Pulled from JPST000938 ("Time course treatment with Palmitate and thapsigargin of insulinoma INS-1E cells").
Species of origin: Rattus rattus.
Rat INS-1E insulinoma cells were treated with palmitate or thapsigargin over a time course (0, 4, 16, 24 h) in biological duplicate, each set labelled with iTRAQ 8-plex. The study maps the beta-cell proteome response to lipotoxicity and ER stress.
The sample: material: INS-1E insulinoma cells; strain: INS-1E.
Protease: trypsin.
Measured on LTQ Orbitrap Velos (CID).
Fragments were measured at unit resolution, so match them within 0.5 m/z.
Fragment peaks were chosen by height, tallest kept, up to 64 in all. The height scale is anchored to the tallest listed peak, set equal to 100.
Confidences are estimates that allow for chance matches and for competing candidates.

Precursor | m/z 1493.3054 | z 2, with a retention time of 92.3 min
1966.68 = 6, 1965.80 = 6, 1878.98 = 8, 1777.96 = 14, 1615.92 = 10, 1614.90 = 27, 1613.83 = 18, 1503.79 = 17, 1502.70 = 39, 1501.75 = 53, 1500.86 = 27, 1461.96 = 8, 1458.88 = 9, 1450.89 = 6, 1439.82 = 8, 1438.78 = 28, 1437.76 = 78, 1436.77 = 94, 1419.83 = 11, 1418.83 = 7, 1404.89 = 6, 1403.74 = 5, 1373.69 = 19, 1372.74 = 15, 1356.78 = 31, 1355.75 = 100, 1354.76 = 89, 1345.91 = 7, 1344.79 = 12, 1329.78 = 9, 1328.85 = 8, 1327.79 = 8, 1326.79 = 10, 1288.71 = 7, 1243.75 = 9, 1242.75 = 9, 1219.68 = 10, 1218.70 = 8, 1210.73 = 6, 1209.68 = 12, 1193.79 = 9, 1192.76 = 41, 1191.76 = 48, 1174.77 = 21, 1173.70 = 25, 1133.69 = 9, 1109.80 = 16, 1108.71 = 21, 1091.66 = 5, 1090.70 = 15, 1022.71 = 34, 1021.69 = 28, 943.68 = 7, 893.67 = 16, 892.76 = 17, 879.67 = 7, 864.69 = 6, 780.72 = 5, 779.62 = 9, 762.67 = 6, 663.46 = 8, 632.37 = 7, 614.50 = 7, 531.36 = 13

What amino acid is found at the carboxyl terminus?
Lysine, K.

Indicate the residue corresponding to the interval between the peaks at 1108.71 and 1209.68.
The peaks are 100.97 apart, matching threonine (T) with residue mass 101.05.

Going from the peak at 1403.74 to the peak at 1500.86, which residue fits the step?
Taking the difference yields 97.12, in agreement with proline (P), residue mass 97.05.

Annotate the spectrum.
943.68 y5 | 1219.68 y7 | 1403.74 y9 | 1500.86 y10 | 1613.83 y11 | 531.36 b2 | 632.37 b3 | 779.62 b4 | 892.76 b5 | 1021.69 b6 | 1108.71 b7 | 1209.68 b8 | 1372.74 b9 | 1288.71 y8-H2O | 614.50 b3-H2O | 1090.70 b7-H2O | 1191.76 b8-H2O | 1354.76 b9-H2O | 864.69 a5 | 1344.79 a9 | 780.72 b4 isotope | 1091.66 b7-H2O isotope | 1109.80 b7 isotope | 1192.76 b8-H2O isotope | 1210.73 b8 isotope

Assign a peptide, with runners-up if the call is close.
[iTRAQ8plex]-ILTFLESTYIPPSYISEM[Oxidation]EK[iTRAQ8plex]
Estimated confidence: 99%

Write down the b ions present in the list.
b2, b3, b4, b5, b6, b7, b8 and b9.

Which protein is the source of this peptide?
Nuclear pore membrane glycoprotein 210 (Nup210, P11654, Rattus norvegicus), residues 179 to 198.